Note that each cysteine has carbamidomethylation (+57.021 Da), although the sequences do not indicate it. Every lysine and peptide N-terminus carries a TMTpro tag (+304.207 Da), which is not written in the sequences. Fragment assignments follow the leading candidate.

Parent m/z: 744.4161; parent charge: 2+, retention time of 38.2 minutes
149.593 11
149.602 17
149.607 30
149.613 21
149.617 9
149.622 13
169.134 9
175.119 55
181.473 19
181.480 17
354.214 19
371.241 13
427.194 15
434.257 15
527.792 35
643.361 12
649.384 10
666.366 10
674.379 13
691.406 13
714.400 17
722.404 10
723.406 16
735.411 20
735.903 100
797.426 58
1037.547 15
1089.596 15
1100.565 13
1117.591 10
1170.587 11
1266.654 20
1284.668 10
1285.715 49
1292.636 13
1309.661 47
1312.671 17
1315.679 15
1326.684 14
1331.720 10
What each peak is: 175.119 y1 | 371.241 y3 | 797.426 y8 | 527.792 y10²⁺ | 434.257 b1 | 691.406 b3 | 1117.591 b8 | 354.214 y3-NH3 | 1037.547 y10-NH3 | 674.379 b3-NH3 | 1100.565 b8-NH3 | 1089.596 a8 | 735.411 precursor-H2O²⁺ | 735.903 precursor-NH3²⁺ | 427.194 int PGSGQ
Top hit: ETRPGSGQPVR (confidence 0.99)
Mods: only the fixed ones; Molecular formula: C56[13C]7H107N19[15N]2O20; Theoretical neutral mass: 1486.8177 Da; Mass error: -0.0 ppm; Intensity explained: 49%; Bond coverage: 4 of 10; Source protein: Putative protein-lysine deacylase ABHD14B (Abhd14b, Q8VCR7); Location: 22-32; Measured neutral mass: 1486.818 Da; Residues whose order the peaks leave open: T2-R3, P4-Q8, P9-V10

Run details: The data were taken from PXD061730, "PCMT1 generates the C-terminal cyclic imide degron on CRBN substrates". Species listed for the study: Homo sapiens and Mus musculus. Conditions of this sample: run type: fraction series; material: hippocampus; tmt channels: wild type and Crbn knockout mice (4 each); fraction: 14. The sample was digested using trypsin. These are HCD spectra acquired on Orbitrap Eclipse.